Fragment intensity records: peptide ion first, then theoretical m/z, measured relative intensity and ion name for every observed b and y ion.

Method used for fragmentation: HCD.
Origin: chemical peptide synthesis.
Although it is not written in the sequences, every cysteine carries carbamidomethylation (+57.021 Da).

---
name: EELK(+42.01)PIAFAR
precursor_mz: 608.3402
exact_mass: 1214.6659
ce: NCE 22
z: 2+
mz: [246.156, 259.092, 337.703, 372.177, 393.224, 422.756, 464.262, 479.298, 542.282, 577.346, 674.398, 844.504, 957.588]
height: [3, 5, 2, 2, 4, 5, 7, 13, 14, 1, 100, 8, 4]
label: ["y2", "b2", "y6^2", "b3", "y3", "y7^2", "y4", "y8^2", "b4", "y5", "y6", "y7", "y8"]

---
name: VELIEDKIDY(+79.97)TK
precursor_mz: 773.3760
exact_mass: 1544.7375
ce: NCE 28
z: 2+
mz: [147.113, 229.118, 248.160, 342.202, 455.286, 491.190, 584.329, 602.779, 606.217, 659.321, 699.356, 719.301, 723.842, 827.451, 847.396, 940.535, 962.423, 1055.562, 1091.466, 1204.550, 1298.592, 1317.634]
height: [12, 64, 13, 61, 12, 22, 3, 29, 15, 100, 3, 21, 32, 5, 27, 5, 32, 11, 46, 43, 9, 24]
label: ["y1", "b2", "y2", "b3", "b4", "y3", "b5", "y9^2", "y4", "y10^2", "b6", "y5", "y11^2", "b7", "y6", "b8", "y7", "b9", "y8", "y9", "b10", "y10"]

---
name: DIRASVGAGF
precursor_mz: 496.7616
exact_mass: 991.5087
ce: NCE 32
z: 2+
mz: [166.086, 223.108, 294.145, 321.682, 350.193, 351.166, 385.219, 450.235, 456.257, 543.289, 642.357, 699.378, 770.416, 827.437]
height: [100, 79, 4, 1, 6, 4, 3, 2, 9, 28, 20, 71, 56, 50]
label: ["y1", "y2", "y3", "b6^2", "b7^2", "y4", "b3", "y5", "b4", "b5", "b6", "b7", "b8", "b9"]

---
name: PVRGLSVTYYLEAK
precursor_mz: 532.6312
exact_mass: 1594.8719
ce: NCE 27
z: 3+
mz: [147.113, 197.128, 218.150, 262.171, 305.687, 312.174, 347.193, 353.230, 355.221, 393.705, 405.745, 444.229, 460.277, 487.277, 523.335, 568.809, 610.367, 623.340, 625.351, 700.383, 709.436, 749.917, 786.403, 810.483, 887.451, 973.547, 986.519, 1073.551, 1136.610]
height: [5, 1, 22, 6, 23, 6, 13, 1, 19, 17, 34, 14, 34, 7, 9, 5, 51, 100, 5, 1, 72, 5, 85, 35, 76, 15, 4, 3, 3]
label: ["y1", "b2", "y2", "b5^2", "b6^2", "y5^2", "y3", "b3", "b7^2", "y6^2", "b8^2", "y7^2", "y4", "b9^2", "b5", "b10^2", "b6", "y5", "b11^2", "y12^2", "b7", "y13^2", "y6", "b8", "y7", "b9", "y8", "y9", "b10"]

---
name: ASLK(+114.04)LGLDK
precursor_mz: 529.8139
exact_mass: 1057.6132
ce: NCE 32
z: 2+
mz: [147.113, 159.076, 262.140, 272.160, 375.224, 394.237, 432.245, 450.779, 494.295, 514.298, 545.329, 627.382, 684.404, 787.467, 797.488, 900.551, 912.515, 987.583]
height: [19, 18, 30, 1, 10, 8, 66, 45, 20, 11, 100, 9, 3, 87, 4, 39, 3, 11]
label: ["y1", "b2", "y2", "b3", "y3", "y6^2", "y4", "y7^2", "y8^2", "b4", "y5", "b5", "b6", "y6", "b7", "y7", "b8", "y8"]

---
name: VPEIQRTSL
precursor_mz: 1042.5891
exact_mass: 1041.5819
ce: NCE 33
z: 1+
mz: [197.128, 326.171, 439.255, 476.283, 567.314, 604.341, 717.425, 723.415, 824.462, 846.468, 911.495, 943.521]
height: [10, 38, 16, 14, 26, 15, 100, 55, 16, 15, 19, 11]
label: ["b2", "b3", "b4", "y4", "b5", "y5", "y6", "b6", "b7", "y7", "b8", "y8"]

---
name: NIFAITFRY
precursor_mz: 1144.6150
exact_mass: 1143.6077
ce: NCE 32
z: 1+
mz: [228.134, 338.182, 375.203, 446.240, 485.251, 559.324, 586.298, 660.372, 699.382, 770.420, 963.541]
height: [45, 10, 73, 100, 7, 15, 10, 10, 7, 7, 26]
label: ["b2", "y2", "b3", "b4", "y3", "b5", "y4", "b6", "y5", "y6", "b8"]

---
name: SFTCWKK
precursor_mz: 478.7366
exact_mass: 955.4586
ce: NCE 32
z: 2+
mz: [147.113, 235.108, 275.208, 311.163, 336.155, 361.686, 435.221, 461.287, 496.186, 621.318, 722.365, 810.360, 869.434]
height: [13, 25, 12, 1, 4, 16, 17, 15, 1, 25, 100, 1, 5]
label: ["y1", "b2", "y2", "y4^2", "b3", "y5^2", "y6^2", "y3", "b4", "y4", "y5", "b6", "y6"]

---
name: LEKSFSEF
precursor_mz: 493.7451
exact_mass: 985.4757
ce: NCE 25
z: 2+
mz: [166.086, 243.134, 295.129, 346.684, 371.229, 382.161, 411.206, 458.261, 529.229, 605.329, 616.261, 692.361, 744.356, 821.404, 873.399]
height: [100, 30, 5, 2, 3, 4, 16, 3, 1, 6, 2, 12, 51, 40, 27]
label: ["y1", "b2", "y2", "b6^2", "b3", "y3", "b7^2", "b4", "y4", "b5", "y5", "b6", "y6", "b7", "y7"]

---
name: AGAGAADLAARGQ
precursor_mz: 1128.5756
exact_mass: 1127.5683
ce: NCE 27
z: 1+
mz: [328.162, 360.199, 431.236, 502.273, 514.226, 615.357, 627.310, 698.347, 730.384, 769.384, 925.485, 982.506, 1000.517]
height: [1, 3, 2, 4, 3, 100, 5, 7, 3, 2, 19, 10, 20]
label: ["b5", "y3", "y4", "y5", "b7", "y6", "b8", "b9", "y7", "b10", "b11", "b12", "y11"]

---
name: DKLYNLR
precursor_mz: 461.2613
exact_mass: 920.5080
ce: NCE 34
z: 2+
mz: [175.119, 244.129, 288.203, 357.213, 402.246, 403.748, 520.277, 565.309, 678.393]
height: [37, 25, 19, 16, 18, 16, 2, 93, 100]
label: ["y1", "b2", "y2", "b3", "y3", "y6^2", "b4", "y4", "y5"]